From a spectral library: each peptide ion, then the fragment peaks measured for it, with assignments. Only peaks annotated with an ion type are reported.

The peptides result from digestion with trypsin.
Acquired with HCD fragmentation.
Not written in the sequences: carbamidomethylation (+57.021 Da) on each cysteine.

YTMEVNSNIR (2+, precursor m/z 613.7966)
136.08 100.0 imm(Y)
175.12 20.8 y1
237.13 44.1 a2
247.11 28.1 b2-H2O
265.12 21.2 b2
489.28 11.9 y4
603.32 35.6 y5
702.39 55.4 y6
831.44 64.5 y7
962.48 67.4 y8
1063.53 26.6 y9
Assignment confidence: very high, 99%

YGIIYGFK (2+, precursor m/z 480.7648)
120.08 19.4 imm(F)
129.10 12.4 y1-H2O
130.09 7.7 y1-NH3
136.08 100.0 imm(Y)
143.12 2.9 internal-GI-CO
147.11 17.0 y1
171.11 1.7 internal-GI
193.10 6.9 a2
199.18 6.4 internal-II-CO
221.09 13.5 b2
227.18 2.7 internal-II
277.16 2.8 y2-NH3
284.20 3.8 internal-GII
294.18 6.9 y2
334.18 9.5 b3
351.20 15.6 y3
447.26 1.2 b4
514.27 24.6 y4
627.35 19.2 y5
740.44 6.5 y6
797.46 28.0 y7
Assignment confidence: very high, 99%

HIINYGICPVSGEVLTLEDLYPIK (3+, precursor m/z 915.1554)
197.13 16.4 internal-PV
211.15 12.4 internal-PI
223.15 15.9 a2
251.15 11.3 b2
274.10 23.3 internal-SGE
284.16 14.7 internal-PVS
357.25 100.0 y3
358.16 10.6 internal-LED
470.22 21.1 internal-PVSGE
478.28 17.6 b4
520.31 46.8 y4
569.30 18.1 internal-PVSGEV
633.40 13.7 y5
641.35 13.7 b5
698.36 43.9 b6
748.42 11.0 y6
811.44 59.2 b7
877.47 30.2 y7
971.48 78.5 b8
990.56 27.2 y8
1091.61 47.2 y9
1167.61 23.7 b10
1204.69 35.0 y10
1440.70 30.5 b13
1489.81 13.6 y13
1576.83 21.2 y14
Assignment confidence: very high, 99%

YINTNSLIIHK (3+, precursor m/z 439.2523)
147.11 100.0 y1
249.16 48.5 a2
266.16 9.3 y2-H2O
277.15 10.4 b2
284.17 33.4 y2
397.26 11.3 y3
417.17 4.6 internal-NTNS
510.34 19.1 y4
511.79 5.4 y9-NH3^2
623.42 4.8 y5
824.49 4.7 y7
Assignment confidence: very high, 99%

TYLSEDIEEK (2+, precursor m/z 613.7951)
129.10 18.7 y1-H2O
130.09 5.4 y1-NH3
136.08 28.6 imm(Y)
147.11 11.2 y1
173.13 4.0 internal-LS-CO
183.11 1.9 internal-LS-H2O
201.12 7.5 internal-LS
217.08 1.5 internal-SE
229.12 3.9 internal-DI
237.12 100.0 a2
245.08 3.0 internal-ED
258.15 4.3 y2-H2O
259.09 2.0 internal-EE
265.12 27.9 b2
276.15 6.6 y2
332.11 4.8 internal-SED
358.16 2.1 internal-EDI
387.19 5.6 y3-H2O
405.20 8.5 y3
445.20 5.4 internal-LSED
518.29 4.9 y4
633.31 6.3 y5
762.36 4.6 y6
849.39 32.3 y7
944.47 2.6 y8-H2O
962.47 37.8 y8
Assignment confidence: very high, 99%